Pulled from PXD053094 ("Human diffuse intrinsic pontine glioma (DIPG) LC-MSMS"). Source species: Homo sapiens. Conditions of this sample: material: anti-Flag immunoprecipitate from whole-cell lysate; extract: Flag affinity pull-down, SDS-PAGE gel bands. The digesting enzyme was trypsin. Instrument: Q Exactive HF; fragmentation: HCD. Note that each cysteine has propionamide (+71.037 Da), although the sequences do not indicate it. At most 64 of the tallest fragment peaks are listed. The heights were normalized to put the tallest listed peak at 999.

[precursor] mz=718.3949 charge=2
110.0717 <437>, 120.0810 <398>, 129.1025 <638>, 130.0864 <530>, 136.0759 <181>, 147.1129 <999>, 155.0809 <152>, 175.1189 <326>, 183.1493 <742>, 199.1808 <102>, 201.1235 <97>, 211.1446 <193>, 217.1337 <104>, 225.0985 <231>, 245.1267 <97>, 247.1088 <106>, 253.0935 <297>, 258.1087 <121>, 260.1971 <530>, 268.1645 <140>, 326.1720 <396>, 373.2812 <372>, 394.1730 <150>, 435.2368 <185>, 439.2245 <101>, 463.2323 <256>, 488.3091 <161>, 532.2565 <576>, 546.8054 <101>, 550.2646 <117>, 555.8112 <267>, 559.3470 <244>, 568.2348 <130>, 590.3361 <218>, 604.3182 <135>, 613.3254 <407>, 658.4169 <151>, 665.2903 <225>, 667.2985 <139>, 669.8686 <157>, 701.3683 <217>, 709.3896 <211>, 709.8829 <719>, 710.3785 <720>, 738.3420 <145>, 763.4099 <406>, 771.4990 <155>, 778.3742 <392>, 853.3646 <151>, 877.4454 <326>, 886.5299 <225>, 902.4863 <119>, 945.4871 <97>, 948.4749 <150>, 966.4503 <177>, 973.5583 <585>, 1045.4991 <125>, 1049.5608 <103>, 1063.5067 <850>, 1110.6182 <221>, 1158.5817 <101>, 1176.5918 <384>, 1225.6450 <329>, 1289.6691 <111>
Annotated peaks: 147.11 y1 +K; 260.20 y2 +L; 373.28 y3 +L; 488.31 y4 +D; 559.35 y5 +A; 658.42 y6 +V; 771.50 y7 +L; 886.53 y8 +D; 973.56 y9 +S; 1110.62 y10 +H; 555.81 y10^2; 1225.65 y11 +D; 613.33 y11^2; 669.87 y12^2 +I; 211.14 b2 +PI; 326.17 b3 +D; 463.23 b4 +H; 550.26 b5 +S; 665.29 b6 +D; 778.37 b7 +L; 877.45 b8 +V; 439.22 b8^2; 948.47 b9 +A; 1063.51 b10 +D; 532.26 b10^2; 1176.59 b11 +L; 1289.67 b12 +L; 129.10 y1-18; 130.09 y1-17; 546.81 y10-18^2; 604.32 y11-18^2; 1045.50 b10-18; 1158.58 b11-18; 183.15 a2; 435.24 a4; 709.39 p-18^2; 709.88 p-17^2; 225.10 HS internal; 253.09 DH internal; 110.07 immonium H; 710.38 p-17^2 13C
Assignment: PIDHSDLVADLLK, 0.99
Mods: none; Mass error: +2.4 ppm; Intensity explained: 78%; Protein match: CLIP-associating protein 1 (CLASP1, Q7Z460); Residues: 1297-1309; Species: Homo sapiens; Observed mass: 1434.775 Da; Peptide ends: one end was not made by the enzyme